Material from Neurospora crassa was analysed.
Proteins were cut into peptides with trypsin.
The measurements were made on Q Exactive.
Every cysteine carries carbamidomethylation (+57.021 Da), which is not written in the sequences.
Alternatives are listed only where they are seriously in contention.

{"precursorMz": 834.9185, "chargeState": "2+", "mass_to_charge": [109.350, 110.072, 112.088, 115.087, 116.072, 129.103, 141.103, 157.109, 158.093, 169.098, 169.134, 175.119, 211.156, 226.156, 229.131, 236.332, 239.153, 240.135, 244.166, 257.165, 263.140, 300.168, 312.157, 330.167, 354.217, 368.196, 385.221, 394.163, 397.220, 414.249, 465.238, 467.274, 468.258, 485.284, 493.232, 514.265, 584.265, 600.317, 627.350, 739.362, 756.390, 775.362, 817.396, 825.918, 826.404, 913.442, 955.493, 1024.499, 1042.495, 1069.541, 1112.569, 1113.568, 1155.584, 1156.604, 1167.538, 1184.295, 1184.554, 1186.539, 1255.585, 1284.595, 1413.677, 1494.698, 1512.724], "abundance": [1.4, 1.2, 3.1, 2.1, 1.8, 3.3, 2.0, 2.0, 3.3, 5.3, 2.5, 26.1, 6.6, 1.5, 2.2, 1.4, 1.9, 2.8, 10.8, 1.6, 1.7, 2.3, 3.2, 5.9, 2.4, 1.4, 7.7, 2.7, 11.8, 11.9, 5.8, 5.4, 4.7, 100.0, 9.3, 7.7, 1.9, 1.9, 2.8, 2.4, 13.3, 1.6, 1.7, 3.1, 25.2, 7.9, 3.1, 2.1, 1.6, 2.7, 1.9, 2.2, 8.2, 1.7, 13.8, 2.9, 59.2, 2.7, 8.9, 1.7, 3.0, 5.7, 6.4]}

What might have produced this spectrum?
1) RVEELEAQNDAPAAR: almost certain

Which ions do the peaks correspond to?
y1	175.119
y4	414.249
y5	485.284
y6	600.317
y9	913.442
y10	1042.495
y11	1155.584
y12	1284.595
y13	1413.677
y14	1512.724
b3	385.221
b4	514.265
b5	627.350
b6	756.390
b8	955.493
b9	1069.541
b10	1184.554
b11	1255.585
b14	1494.698
y1-H2O	157.109
y1-NH3	158.093
y2-NH3	229.131
y3-NH3	300.168
y4-NH3	397.220
y5-NH3	468.258
y10-H2O	1024.499
b2-NH3	239.153
b3-NH3	368.196
b6-NH3	739.362
b10-NH3	1167.538
b10-NH3^2	584.265
precursor-H2O^2	825.918
precursor-NH3^2	826.404
internal-AP-CO	141.103
internal-AP	169.098
internal-APA	240.135
imm R-NH3	112.088

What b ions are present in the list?
b3, b4, b5, b6, b8, b9, b10, b11 and b14.

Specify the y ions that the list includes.
y1, y4, y5, y6, y9, y10, y11, y12, y13 and y14.

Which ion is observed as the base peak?
Identity of m/z 485.284: y5 - the last 5 residues (APAAR), charge 1+.